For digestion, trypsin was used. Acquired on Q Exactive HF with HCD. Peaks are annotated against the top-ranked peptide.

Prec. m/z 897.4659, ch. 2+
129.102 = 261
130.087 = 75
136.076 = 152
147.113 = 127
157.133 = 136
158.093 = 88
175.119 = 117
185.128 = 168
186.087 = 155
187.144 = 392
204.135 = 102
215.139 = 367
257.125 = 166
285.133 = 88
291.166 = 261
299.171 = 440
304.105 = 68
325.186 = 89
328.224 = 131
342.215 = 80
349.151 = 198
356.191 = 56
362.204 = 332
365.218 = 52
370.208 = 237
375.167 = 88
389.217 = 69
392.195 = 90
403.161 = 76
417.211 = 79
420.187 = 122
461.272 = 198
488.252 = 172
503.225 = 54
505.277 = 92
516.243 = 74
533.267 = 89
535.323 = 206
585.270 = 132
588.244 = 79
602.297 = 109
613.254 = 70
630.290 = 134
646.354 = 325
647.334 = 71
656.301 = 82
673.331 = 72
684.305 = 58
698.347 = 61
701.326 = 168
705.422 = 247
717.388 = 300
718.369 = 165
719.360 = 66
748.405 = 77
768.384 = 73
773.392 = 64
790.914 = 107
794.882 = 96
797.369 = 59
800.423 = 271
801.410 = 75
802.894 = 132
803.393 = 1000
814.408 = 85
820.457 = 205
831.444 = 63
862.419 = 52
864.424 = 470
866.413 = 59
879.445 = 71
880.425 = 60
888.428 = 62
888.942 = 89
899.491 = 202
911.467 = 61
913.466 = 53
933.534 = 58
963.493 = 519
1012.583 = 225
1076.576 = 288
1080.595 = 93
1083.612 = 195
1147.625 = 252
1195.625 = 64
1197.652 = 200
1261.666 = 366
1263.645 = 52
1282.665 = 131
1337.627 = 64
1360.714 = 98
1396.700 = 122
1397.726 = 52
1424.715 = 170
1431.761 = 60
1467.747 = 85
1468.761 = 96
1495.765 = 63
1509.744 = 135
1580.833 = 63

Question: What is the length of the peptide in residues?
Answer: Residues: 18.

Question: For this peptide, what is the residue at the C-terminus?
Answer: K, lysine.

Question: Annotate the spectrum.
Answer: {"147.113": "y1", "204.135": "y2", "291.166": "y3", "362.204": "y4", "461.272": "y5", "646.354": "y7", "717.388": "y8", "864.424": "y9", "963.493": "y10", "1076.576": "y11", "1147.625": "y12", "1261.666": "y13", "1424.715": "y14", "1495.765": "y15", "185.128": "b2", "299.171": "b3", "370.208": "b4", "533.267": "b5", "831.444": "b8", "129.102": "y1-H2O", "130.087": "y1-NH3", "800.423": "y9-CH4SO", "899.491": "y10-CH4SO", "1012.583": "y11-CH4SO", "1083.612": "y12-CH4SO", "1197.652": "y13-CH4SO", "1360.714": "y14-CH4SO", "1431.761": "y15-CH4SO", "516.243": "b5-NH3", "630.290": "b6-NH3", "701.326": "b7-NH3", "814.408": "b8-NH3", "913.466": "b9-NH3", "157.133": "a2", "342.215": "a4", "505.277": "a5", "888.942": "precursor-NH3++", "257.125": "internal-ANA", "349.151": "internal-NAY", "356.191": "internal-AGQV", "375.167": "internal-VM[Oxidation]AG", "420.187": "internal-ANAY", "136.076": "imm. Y"}

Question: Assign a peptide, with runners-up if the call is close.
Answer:
1. IANAYNALVM[Oxidation]AGQVASGK - 99%

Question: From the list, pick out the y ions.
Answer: y1, y2, y3, y4, y5, y7, y8, y9, y10, y11, y12, y13, y14 and y15.

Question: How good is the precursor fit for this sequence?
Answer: We calculate m/z 897.4644, so the error is +1.7 ppm.